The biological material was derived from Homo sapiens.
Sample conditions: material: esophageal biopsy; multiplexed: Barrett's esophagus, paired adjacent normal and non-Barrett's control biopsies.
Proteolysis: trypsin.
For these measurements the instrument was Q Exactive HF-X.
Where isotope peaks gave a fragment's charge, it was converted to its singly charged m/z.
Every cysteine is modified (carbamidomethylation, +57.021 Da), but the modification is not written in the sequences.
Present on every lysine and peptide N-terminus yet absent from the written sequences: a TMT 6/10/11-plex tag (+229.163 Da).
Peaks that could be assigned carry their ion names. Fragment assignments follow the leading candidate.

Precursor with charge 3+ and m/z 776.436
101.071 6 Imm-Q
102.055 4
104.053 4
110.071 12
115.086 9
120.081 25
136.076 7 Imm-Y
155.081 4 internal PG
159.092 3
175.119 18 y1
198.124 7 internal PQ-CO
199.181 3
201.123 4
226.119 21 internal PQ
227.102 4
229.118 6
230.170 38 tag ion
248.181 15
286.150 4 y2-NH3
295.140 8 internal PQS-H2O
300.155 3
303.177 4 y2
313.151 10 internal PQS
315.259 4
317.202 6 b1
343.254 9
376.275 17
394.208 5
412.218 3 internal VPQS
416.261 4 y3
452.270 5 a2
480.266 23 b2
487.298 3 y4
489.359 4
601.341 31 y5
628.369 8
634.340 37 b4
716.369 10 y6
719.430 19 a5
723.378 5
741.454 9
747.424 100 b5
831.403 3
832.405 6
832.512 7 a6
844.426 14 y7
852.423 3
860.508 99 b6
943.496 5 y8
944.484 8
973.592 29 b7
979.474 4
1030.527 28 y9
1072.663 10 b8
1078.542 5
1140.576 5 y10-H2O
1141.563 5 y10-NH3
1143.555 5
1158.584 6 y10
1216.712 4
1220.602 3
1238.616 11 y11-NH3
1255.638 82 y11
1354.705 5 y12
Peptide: SYPGLLIVPQSVQDNALQR
P(correct): 99%
Matched intensity: 78%
Bonds covered: 17 of 18
Protein: Myotubularin-related protein 5 (SBF1, O95248)
Residues: 1165-1183
Organism: Homo sapiens